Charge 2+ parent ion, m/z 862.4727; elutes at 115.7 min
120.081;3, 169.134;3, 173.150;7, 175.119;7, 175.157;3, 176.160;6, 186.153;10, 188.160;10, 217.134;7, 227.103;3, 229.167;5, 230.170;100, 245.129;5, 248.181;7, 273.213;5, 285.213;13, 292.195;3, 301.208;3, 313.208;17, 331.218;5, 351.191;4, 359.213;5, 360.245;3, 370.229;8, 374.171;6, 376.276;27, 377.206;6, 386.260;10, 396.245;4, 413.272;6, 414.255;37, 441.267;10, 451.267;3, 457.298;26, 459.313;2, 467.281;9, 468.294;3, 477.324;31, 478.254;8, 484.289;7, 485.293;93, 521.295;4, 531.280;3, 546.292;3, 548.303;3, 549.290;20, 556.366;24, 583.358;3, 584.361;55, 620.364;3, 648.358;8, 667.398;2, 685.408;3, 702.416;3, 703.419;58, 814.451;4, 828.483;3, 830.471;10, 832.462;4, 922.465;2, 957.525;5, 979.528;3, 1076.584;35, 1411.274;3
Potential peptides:
#1 (tmt)-M(ox)TAVPFEPETK(tmt) (confidence 0.99)
Modifications: a TMT 6/10/11-plex tag on the N-terminus, oxidation on M1 and a TMT 6/10/11-plex tag on K11; Elemental formula: C72[13C]8H128N14[15N]2O23S; Mass error: +2.3 ppm; Cleavages seen: 9 of 10; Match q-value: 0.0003; Protein match: Uroporphyrinogen decarboxylase (UROD1, R1G0H9); Position in protein: 139-149; Order not shown by the fragments: P8-E9
Ion assignments: 120.081 (imm F) | 230.170 (intact tag) | 374.171 (PFE internal) | 376.276 (y1) | 377.206 (b1) | 414.255 (b2-CH4SO) | 459.313 (y2-H2O) | 477.324 (y2) | 478.254 (b2) | 485.293 (b3-CH4SO) | 521.295 (a3) | 531.280 (b3-H2O) | 549.290 (b3) | 584.361 (b4-CH4SO) | 620.364 (a4) | 648.358 (b4) | 685.408 (y4-H2O) | 703.419 (y4) | 814.451 (y5-H2O) | 828.483 (b6-CH4SO) | 830.471 (precursor-CH4SO++) | 832.462 (y5) | 957.525 (b7-CH4SO) | 979.528 (y6) | 1076.584 (y7)

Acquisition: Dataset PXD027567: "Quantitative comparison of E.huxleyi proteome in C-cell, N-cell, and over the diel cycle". The sample is from Emiliania huxleyi. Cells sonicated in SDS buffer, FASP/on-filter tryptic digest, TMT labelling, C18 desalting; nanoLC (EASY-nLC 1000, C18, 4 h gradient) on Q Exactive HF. The digesting enzyme was trypsin. For these measurements the instrument was Q Exactive HF and fragmentation was done by HCD.